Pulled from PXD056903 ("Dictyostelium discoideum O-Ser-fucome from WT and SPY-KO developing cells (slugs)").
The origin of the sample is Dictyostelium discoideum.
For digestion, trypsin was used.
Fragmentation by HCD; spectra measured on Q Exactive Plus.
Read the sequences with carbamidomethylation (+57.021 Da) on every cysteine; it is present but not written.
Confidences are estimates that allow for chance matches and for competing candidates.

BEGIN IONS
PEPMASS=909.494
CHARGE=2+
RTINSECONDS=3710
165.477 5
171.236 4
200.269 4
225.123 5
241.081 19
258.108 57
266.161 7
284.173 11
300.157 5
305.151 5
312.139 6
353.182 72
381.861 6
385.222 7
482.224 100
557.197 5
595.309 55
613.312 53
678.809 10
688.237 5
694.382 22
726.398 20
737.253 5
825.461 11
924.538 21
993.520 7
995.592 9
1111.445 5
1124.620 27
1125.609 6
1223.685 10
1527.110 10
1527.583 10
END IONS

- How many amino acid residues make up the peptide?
  16 amino acid residues.

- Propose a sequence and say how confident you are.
  1. [Gln->pyro-Glu]-QIQELVEAVVLPMTHK	99%

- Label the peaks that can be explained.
  * 225.123 = b2
* 258.108 = internal QE
* 266.161 = y2-18
* 284.173 = y2
* 300.157 = internal VEA
* 353.182 = b3
* 385.222 = y3
* 482.224 = b4
* 595.309 = b5
* 613.312 = y5
* 694.382 = b6
* 726.398 = y6
* 825.461 = y7
* 924.538 = y8
* 993.520 = b9
* 1124.620 = y10
* 1223.685 = y11

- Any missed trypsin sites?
  Missed sites: 0.

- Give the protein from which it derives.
  26S proteasome regulatory subunit 6A homolog (psmC3, Q54PN7), residues 176 to 191.

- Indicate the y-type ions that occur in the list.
  y2, y3, y5, y6, y7, y8, y10 and y11.